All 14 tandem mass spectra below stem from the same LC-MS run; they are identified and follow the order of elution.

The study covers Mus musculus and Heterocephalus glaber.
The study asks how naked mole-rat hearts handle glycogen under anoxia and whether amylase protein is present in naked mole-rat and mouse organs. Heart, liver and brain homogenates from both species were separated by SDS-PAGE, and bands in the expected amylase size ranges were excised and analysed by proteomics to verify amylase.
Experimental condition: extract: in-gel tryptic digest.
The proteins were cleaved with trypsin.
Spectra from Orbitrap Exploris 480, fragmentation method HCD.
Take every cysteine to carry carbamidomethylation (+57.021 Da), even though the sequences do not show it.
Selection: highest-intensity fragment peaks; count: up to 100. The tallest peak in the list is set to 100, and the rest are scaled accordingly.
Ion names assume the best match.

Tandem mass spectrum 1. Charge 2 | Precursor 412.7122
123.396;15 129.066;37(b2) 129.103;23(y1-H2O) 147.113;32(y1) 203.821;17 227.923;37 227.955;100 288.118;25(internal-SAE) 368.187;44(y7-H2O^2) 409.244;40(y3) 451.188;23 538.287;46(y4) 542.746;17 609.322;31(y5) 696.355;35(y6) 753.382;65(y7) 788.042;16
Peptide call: AGSAEYVK (prob. 0.99)
Calculated mass: 823.4076 Da
Matched intensity: 63%
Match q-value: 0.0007
Observed mass: 823.410 Da

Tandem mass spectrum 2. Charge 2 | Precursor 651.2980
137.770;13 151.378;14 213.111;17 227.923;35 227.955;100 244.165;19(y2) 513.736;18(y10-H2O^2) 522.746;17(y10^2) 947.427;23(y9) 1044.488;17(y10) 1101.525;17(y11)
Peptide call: AEGPGTEEEGTPK (prob. 0.90)
Calculated mass: 1300.5783 Da
Matched intensity: 38%
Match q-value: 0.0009
Observed mass: 1300.581 Da

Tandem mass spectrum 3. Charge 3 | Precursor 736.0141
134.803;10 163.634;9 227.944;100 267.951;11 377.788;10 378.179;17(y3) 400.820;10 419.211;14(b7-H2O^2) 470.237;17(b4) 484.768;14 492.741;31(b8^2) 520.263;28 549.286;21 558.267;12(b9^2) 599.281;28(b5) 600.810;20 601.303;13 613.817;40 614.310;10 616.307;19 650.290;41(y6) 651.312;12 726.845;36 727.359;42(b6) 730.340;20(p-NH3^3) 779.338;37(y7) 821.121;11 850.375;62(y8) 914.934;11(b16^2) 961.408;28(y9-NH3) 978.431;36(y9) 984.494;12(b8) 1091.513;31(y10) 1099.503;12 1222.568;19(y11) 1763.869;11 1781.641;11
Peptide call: RSPEEKQEMLQAEGSQCAK (prob. 0.99)
Calculated mass: 2205.0154 Da
Matched intensity: 53%
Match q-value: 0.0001
Observed mass: 2205.020 Da

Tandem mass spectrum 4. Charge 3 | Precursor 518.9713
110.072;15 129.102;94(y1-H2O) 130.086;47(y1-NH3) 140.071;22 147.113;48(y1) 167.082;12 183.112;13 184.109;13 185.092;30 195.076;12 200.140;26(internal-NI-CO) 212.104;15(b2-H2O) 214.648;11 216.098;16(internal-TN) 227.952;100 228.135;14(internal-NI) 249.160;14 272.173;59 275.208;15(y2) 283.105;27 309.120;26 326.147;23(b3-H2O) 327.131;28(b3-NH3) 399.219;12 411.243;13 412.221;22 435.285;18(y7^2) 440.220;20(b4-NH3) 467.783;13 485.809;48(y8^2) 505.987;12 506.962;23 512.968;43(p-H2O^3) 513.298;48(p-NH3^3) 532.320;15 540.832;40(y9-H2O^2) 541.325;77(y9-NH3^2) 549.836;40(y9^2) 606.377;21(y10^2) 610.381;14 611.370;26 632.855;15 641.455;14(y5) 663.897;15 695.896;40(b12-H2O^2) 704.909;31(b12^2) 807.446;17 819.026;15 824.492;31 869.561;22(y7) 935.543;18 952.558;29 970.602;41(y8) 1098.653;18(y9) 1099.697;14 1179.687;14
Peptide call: QTNIQTLDRPIKK (prob. 0.99)
Calculated mass: 1553.8889 Da
Matched intensity: 56%
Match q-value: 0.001
Observed mass: 1553.892 Da

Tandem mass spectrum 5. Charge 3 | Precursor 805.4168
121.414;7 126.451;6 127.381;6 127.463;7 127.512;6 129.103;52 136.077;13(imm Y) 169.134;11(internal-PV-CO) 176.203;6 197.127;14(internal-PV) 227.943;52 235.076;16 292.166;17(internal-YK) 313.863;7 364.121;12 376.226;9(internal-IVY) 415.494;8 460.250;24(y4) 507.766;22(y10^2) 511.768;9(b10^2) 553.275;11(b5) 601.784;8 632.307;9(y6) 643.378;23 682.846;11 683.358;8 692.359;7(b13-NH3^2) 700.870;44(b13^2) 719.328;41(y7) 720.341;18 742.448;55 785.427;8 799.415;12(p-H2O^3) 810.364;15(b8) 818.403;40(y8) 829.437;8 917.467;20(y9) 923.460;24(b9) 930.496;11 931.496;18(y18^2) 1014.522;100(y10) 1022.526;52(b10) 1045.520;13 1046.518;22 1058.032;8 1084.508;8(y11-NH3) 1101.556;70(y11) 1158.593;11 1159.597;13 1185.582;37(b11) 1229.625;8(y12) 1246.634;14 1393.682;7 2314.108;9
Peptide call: AKTDHGAEIVYKSPVVSGDTSPR (prob. 0.98)
Calculated mass: 2413.2238 Da
Matched intensity: 60%
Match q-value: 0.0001
Observed mass: 2413.229 Da
Likely also present: M[Oxidation]SESLDTADPAVTGAK [z=2] - b2 235.076, b3 364.121, y7 643.378, y10 930.496, y11 1045.520

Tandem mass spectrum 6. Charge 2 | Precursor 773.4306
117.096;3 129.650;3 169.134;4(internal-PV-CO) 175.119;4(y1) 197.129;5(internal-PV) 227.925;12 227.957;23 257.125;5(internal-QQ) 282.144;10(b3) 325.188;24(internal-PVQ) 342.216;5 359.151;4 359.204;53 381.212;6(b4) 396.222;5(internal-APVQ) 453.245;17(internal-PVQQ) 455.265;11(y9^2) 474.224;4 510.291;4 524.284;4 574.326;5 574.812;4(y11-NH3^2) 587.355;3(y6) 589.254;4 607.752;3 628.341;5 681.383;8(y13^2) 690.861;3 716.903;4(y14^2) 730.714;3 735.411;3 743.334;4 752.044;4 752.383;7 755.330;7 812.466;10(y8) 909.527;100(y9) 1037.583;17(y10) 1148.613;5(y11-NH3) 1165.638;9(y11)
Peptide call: [Acetyl]-AAPVQQPPQLGGGKR (prob. 0.99)
Calculated mass: 1544.8423 Da
Matched intensity: 61%
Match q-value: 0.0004
Observed mass: 1544.847 Da

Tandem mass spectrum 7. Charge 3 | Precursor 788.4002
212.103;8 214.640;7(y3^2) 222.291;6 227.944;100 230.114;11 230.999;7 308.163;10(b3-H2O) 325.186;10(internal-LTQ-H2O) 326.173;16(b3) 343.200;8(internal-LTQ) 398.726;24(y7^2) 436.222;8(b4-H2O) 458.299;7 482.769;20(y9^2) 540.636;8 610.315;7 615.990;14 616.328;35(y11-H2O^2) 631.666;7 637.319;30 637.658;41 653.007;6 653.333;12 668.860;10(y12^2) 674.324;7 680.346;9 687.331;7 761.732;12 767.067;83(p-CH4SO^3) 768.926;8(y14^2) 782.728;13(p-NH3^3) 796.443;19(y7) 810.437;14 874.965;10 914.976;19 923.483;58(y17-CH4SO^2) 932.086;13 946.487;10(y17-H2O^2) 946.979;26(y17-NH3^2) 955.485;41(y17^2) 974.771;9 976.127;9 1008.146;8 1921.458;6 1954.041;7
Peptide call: [Gln->pyro-Glu]-QLTQPEM[Oxidation]SLSREPAPAAERPR (prob. 0.90)
Calculated mass: 2362.1699 Da
Matched intensity: 51%
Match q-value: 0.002
Observed mass: 2362.179 Da

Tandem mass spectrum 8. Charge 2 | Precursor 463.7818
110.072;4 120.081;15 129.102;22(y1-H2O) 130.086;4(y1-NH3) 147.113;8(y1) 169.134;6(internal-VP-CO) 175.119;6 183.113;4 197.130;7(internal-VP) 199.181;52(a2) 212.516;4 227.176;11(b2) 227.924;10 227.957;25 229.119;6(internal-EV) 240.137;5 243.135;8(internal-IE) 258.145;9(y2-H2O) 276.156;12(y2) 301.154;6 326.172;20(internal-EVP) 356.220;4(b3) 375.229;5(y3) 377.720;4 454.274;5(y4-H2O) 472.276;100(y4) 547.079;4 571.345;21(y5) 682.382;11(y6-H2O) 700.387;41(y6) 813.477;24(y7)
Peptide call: IIEVPVEK (prob. 0.99)
Calculated mass: 925.5484 Da
Matched intensity: 82%
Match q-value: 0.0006
Observed mass: 925.549 Da

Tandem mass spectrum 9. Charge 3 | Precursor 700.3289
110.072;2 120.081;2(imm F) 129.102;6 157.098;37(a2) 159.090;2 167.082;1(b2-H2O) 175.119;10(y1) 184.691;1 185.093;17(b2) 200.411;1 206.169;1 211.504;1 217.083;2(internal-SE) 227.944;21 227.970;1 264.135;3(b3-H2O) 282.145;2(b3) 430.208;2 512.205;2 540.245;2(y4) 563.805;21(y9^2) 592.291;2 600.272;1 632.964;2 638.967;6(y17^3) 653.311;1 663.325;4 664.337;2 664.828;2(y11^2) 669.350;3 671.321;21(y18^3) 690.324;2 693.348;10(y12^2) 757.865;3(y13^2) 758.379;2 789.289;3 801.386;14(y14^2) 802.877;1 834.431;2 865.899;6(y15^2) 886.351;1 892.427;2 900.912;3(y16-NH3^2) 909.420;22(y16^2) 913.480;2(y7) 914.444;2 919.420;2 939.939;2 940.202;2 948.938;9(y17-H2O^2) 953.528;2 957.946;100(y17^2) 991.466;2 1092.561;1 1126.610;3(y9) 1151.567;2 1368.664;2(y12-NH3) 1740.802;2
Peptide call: SPPSESEGSDGRFLISYDR (prob. 0.99)
Calculated mass: 2097.9603 Da
Matched intensity: 77%
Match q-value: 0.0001
Observed mass: 2097.965 Da

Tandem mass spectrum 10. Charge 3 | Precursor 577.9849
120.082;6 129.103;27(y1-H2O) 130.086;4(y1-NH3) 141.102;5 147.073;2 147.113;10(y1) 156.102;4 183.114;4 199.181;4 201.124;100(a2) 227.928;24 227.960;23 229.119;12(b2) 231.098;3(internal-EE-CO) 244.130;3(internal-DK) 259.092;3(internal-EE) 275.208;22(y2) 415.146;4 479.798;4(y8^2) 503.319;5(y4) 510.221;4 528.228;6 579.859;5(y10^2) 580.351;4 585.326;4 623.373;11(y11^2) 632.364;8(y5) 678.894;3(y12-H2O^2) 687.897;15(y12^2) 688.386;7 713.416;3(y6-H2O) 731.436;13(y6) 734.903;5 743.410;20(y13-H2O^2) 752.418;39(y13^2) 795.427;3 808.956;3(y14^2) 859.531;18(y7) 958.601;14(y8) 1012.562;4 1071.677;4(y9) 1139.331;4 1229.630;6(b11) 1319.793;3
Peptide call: DIEESSLVKVELDKK (prob. 0.99)
Calculated mass: 1730.9302 Da
Matched intensity: 74%
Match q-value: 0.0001
Observed mass: 1730.933 Da

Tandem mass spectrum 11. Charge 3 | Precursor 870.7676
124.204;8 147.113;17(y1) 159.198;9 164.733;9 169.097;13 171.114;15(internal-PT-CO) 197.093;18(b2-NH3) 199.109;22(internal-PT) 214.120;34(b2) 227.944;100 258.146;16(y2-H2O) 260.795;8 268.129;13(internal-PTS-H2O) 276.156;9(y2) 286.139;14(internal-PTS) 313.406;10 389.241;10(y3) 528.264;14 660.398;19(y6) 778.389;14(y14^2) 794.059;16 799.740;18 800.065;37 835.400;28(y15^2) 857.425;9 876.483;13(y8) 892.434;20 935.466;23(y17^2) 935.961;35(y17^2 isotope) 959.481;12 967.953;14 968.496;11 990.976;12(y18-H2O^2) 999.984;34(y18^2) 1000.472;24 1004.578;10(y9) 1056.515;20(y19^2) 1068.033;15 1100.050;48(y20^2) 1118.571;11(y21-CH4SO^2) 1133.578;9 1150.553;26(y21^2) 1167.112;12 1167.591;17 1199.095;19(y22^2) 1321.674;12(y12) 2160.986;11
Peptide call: VNPTSLESINSM[Oxidation]STEKTDSALLEK (prob. 0.99)
Calculated mass: 2609.2742 Da
Matched intensity: 56%
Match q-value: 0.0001
Observed mass: 2609.281 Da

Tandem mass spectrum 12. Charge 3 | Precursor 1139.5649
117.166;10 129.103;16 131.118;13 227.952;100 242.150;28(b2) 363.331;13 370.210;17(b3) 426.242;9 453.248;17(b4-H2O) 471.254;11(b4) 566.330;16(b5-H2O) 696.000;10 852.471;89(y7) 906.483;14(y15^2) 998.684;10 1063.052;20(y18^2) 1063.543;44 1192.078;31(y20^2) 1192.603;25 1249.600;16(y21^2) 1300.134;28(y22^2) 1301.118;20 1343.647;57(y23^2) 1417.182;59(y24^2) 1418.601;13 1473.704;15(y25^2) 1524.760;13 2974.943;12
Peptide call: LQQTLFSTDEEPSEALVQNYRDPQPLNQR (prob. 0.90)
Calculated mass: 3415.6644 Da
Matched intensity: 58%
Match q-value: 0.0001
Observed mass: 3415.673 Da

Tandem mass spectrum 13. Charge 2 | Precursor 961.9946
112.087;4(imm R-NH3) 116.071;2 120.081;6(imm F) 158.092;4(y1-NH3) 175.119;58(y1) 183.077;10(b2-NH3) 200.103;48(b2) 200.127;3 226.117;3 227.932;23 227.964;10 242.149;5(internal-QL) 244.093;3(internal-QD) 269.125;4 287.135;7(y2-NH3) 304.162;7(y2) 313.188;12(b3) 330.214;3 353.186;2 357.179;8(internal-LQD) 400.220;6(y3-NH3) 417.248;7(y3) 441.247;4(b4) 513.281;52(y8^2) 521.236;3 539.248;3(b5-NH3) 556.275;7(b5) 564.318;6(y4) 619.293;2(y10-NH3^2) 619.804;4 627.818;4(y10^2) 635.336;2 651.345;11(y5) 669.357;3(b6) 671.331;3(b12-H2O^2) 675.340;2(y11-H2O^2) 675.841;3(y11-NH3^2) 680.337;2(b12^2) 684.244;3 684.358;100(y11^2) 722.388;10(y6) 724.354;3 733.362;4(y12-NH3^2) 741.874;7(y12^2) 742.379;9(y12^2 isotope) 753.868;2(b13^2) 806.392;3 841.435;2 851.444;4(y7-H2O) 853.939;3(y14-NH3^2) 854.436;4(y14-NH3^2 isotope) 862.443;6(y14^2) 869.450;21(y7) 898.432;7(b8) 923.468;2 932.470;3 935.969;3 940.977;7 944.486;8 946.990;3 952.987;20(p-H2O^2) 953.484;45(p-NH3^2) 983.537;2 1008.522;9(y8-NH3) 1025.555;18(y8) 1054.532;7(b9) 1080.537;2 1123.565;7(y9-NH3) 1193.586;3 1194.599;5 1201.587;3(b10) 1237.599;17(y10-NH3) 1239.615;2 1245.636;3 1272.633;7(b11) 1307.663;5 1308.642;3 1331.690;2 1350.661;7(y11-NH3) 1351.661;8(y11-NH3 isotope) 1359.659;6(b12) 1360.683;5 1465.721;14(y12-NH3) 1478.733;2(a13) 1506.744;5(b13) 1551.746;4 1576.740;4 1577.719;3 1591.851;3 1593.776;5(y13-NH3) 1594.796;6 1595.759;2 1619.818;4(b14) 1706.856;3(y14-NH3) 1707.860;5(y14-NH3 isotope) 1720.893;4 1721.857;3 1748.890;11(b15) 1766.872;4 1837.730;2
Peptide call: AQLQDLNDRFASFIER (prob. 0.99)
Calculated mass: 1921.9646 Da
Matched intensity: 80%
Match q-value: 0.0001
Observed mass: 1921.975 Da

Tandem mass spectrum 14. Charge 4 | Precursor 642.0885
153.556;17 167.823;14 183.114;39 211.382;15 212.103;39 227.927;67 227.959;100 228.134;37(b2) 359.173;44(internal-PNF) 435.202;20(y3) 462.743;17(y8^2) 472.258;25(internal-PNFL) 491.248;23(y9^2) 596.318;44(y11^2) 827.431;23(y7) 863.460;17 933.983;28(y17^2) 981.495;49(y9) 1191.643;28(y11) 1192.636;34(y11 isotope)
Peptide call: LNPNFLVDFGKEPLGPALAHEMR (prob. 0.90)
Calculated mass: 2564.3210 Da
Matched intensity: 55%
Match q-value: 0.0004
Observed mass: 2564.325 Da